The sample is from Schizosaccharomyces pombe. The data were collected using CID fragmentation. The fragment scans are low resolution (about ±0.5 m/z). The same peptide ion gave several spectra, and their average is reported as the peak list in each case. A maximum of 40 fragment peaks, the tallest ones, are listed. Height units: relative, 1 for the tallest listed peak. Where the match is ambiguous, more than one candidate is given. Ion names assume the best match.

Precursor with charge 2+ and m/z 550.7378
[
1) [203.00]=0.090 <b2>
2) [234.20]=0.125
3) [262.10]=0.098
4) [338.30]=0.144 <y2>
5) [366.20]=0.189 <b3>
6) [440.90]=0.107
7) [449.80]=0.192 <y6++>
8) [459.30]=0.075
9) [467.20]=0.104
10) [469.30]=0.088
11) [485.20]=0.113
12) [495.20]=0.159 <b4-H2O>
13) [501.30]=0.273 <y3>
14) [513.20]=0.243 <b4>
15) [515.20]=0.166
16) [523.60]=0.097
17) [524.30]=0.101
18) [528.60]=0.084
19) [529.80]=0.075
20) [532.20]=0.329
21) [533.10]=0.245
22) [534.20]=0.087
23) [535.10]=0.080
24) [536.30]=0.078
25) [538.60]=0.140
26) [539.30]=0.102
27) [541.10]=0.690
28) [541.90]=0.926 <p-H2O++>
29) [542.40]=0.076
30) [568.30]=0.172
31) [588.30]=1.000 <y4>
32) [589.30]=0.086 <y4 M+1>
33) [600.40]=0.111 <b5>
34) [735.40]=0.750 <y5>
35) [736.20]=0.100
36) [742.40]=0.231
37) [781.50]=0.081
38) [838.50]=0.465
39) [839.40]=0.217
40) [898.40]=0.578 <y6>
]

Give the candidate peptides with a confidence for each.
SDYFSYYR
Confidence: 99%

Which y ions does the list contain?
y2, y3, y4, y5 and y6.

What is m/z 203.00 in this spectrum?
m/z 203.00 is due to b2, that is, the first 2 residues (SD), charge 1+.